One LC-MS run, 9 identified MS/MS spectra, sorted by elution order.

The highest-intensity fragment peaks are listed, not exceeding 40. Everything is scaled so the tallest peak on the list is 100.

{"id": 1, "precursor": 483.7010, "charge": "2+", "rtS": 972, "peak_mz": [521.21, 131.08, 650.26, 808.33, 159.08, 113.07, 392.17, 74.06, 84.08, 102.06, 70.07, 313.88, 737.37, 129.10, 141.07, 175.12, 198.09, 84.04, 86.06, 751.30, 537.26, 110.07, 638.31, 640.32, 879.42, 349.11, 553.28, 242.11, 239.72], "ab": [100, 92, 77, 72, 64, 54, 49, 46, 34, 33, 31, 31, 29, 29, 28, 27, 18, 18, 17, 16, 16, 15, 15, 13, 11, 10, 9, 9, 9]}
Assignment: GTGTEEC(+57.02)GR (99%)
Formula: C35H59N13O17S; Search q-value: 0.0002; Stretches of unproven order: G1-T2, C7-G8
Explained peaks: immonium T (74.06); immonium E-H2O (84.04); immonium E (102.06); a2 (131.08); b2-H2O (141.07); b2 (159.08); y1 (175.12); b3-H2O (198.09); y3 (392.17); y4 (521.21); y5 (650.26); y6 (751.30); y7 (808.33)

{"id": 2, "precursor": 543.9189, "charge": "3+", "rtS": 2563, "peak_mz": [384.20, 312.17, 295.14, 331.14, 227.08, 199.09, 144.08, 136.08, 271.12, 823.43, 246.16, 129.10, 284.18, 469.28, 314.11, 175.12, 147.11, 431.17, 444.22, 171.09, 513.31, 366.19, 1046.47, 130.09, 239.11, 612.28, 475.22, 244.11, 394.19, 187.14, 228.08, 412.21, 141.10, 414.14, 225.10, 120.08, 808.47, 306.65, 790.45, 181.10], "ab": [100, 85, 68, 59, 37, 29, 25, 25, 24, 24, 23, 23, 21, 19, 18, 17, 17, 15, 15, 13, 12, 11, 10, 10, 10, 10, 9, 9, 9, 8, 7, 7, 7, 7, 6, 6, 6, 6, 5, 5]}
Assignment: MTHTLPSSYHNDAR (90%)
Formula: C68H104N22O23S; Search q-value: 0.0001; Stretches of unproven order: M1-L5, P6-Y9
Explained peaks: immonium Y (136.08); y1 (175.12); y3²⁺ (181.10); y2 (246.16); y5²⁺ (306.65); y4 (475.22); y5 (612.28); y9 (1046.47)

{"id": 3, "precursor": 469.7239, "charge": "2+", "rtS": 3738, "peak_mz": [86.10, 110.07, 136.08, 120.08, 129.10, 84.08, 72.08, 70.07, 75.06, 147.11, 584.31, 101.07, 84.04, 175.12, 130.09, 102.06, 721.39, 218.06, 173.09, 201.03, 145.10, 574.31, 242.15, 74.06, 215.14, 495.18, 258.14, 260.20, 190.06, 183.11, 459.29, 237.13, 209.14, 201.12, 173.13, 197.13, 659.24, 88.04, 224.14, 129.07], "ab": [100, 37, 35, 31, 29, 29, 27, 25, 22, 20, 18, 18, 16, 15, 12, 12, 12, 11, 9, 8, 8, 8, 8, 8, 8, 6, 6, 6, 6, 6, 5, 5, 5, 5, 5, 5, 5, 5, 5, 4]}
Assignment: GC(+57.02)FDLAQK (98%)
Formula: C40H63N11O13S; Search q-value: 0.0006; Stretches of unproven order: G1-C2, F3-D4, L5-Q7
Explained peaks: immonium Q-NH3 (84.04); immonium K-NH3 (84.08); immonium L/I (86.10); immonium D (88.04); immonium Q (101.07); immonium F (120.08); y1-H2O (129.10); y1-NH3 (130.09); y1 (147.11); a2 (190.06); b2 (218.06); y2-NH3 (258.14); y4 (459.29); y6 (721.39)

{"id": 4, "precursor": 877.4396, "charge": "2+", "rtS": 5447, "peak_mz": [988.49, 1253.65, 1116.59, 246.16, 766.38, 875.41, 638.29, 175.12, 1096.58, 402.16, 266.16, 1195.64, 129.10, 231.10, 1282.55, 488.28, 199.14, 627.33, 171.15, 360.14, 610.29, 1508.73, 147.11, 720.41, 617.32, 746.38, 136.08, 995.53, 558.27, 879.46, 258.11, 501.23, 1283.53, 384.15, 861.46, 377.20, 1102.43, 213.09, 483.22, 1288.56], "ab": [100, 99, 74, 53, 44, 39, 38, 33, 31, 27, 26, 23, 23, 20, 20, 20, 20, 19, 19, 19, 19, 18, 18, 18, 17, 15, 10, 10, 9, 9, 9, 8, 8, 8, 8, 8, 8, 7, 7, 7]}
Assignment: GSEQVHKLEEELEAR (99%)
Formula: C73H120N22O28; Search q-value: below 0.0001; Stretches of unproven order: G1-Q4, L12-E13
Explained peaks: y1 (175.12); y2 (246.16); int. EQ (258.11); int. HK (266.16); b4-H2O (384.15); b4 (402.16); b5-H2O (483.22); y4 (488.28); b5 (501.23); a6 (610.29); y5 (617.32); y10²⁺ (627.33); b6 (638.29); b7 (766.38); b8-H2O (861.46); y7 (875.41); b8 (879.46); y8 (988.49); y9 (1116.59); y10 (1253.65); b13 (1508.73)

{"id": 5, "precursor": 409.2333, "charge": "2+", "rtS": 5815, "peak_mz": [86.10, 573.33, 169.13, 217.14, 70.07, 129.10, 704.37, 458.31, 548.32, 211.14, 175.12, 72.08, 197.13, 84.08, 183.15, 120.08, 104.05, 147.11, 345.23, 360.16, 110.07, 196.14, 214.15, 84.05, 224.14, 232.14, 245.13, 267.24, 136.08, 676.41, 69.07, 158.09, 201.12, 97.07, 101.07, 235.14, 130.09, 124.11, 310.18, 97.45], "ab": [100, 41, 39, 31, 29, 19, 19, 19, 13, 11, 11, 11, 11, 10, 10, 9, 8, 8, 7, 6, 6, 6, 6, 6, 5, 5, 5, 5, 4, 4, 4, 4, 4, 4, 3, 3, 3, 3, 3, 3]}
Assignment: IMDILGR (99%)
Formula: C35H64N10O10S; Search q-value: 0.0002; Stretches of unproven order: none
Explained peaks: immonium L/I (86.10); immonium M (104.05); y1-NH3 (158.09); y1 (175.12); a2 (217.14); y2 (232.14); b2 (245.13); y3 (345.23); b3 (360.16); y4 (458.31); y5 (573.33); y6 (704.37)

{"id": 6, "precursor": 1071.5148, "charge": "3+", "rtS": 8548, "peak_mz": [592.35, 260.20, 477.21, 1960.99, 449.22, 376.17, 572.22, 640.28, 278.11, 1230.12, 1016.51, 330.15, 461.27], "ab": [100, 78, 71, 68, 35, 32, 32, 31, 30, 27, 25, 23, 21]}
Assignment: TPMFYNYTYAPEDTEVLRPYSNVSNLK (90%)
Formula: C146H214N34O46S; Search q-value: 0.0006; Stretches of unproven order: T1-M3, N6-Y9, P11-V23, S24-N25, L26-K27
Explained peaks: y2 (260.20); int. YN (278.11); b3 (330.15); int. PMF (376.17); a4 (449.22); y4 (461.27); b4 (477.21); int. PEDTE (572.22); b5 (640.28); y18²⁺ (1016.51); y17 (1960.99)

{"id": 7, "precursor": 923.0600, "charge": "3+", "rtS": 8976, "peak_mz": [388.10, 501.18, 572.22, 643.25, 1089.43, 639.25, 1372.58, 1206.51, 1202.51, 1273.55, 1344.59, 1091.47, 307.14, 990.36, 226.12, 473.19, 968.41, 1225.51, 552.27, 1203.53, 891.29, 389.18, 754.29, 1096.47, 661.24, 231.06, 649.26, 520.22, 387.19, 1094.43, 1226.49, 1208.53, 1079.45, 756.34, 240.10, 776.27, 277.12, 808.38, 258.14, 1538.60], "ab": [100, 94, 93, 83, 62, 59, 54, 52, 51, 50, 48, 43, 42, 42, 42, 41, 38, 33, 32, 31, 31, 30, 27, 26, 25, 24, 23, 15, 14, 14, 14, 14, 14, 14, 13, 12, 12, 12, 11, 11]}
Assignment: TTPQYMEGMEQVFEQC(+57.02)QQFEEK (90%)
Formula: C118H175N29O42S3; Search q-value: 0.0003; Stretches of unproven order: T1-V12, F19-K22
Explained peaks: y2-H2O (258.14); y3-H2O (387.19); y4 (552.27); y6 (808.38); y7 (968.41); y8-NH3 (1079.45); y8 (1096.47); y9 (1225.51); y10 (1372.58)

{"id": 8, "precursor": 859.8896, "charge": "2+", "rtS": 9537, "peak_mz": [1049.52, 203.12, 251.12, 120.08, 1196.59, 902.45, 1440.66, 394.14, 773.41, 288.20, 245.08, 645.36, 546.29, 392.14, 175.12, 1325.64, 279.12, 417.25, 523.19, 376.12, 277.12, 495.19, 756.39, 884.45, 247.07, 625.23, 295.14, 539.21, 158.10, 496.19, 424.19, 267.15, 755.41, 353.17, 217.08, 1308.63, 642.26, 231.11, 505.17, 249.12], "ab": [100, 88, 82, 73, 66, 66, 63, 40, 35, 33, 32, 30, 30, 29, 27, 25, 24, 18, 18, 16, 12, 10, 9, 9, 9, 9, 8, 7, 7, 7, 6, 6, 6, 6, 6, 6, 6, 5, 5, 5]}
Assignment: FMDEFFEQVEEIR (99%)
Formula: C78H111N17O25S; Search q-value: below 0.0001; Stretches of unproven order: F1-M2
Explained peaks: immonium F (120.08); y1 (175.12); int. DE-CO (217.08); int. DE (245.08); int. MD (247.07); int. EF-CO (249.12); a2 (251.12); int. FF-CO (267.15); int. EF (277.12); b2 (279.12); y2 (288.20); int. FF (295.14); int. MDE (376.12); int. DEF (392.14); b3 (394.14); y3 (417.25); int. EFF (424.19); a4 (495.19); b4-H2O (505.17); b4 (523.19); int. DEFF (539.21); y4 (546.29); y5 (645.36); y6-H2O (755.41); y6-NH3 (756.39); y6 (773.41); y7-H2O (884.45); y7 (902.45); y8 (1049.52); y9 (1196.59); y10 (1325.64); y11 (1440.66)

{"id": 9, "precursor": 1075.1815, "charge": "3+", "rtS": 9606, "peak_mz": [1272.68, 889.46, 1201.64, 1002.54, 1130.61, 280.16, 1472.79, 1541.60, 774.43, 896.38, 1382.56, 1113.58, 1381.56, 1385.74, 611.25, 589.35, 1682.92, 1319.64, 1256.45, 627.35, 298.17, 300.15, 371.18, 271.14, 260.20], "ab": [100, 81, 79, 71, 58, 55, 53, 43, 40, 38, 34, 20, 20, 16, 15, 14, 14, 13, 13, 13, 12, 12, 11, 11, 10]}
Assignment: GLDPNFHDPDSGEC(+57.02)PLSLAAQLDNATDLLK (90%)
Formula: C138H215N37O50S; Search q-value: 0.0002; Stretches of unproven order: G1-D8, P9-E13, P15-L16, N24-A25, T26-L28, L29-K30
Explained peaks: y2 (260.20); int. AAQ (271.14); int. PLS-H2O (280.16); int. PLS (298.17); int. C(+57.02)PL (371.18); y5 (589.35); int. PNFHD (611.25); y7 (774.43); y8 (889.46); b8 (896.38); y9 (1002.54); y10-NH3 (1113.58); y10 (1130.61); y11 (1201.64); y12 (1272.68); b13 (1381.56); y13 (1385.74); y14 (1472.79); b14 (1541.60); y16 (1682.92)

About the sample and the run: The sample was obtained from Mus musculus. Sample conditions: material: whole brain lysate immunoprecipitate; treatment: anti-Gαo IP, GDP; dose: 100 µM nucleotide; extract: gel plug in-gel tryptic digest. The digest was prepared with trypsin. The instrument used was Q Exactive Plus.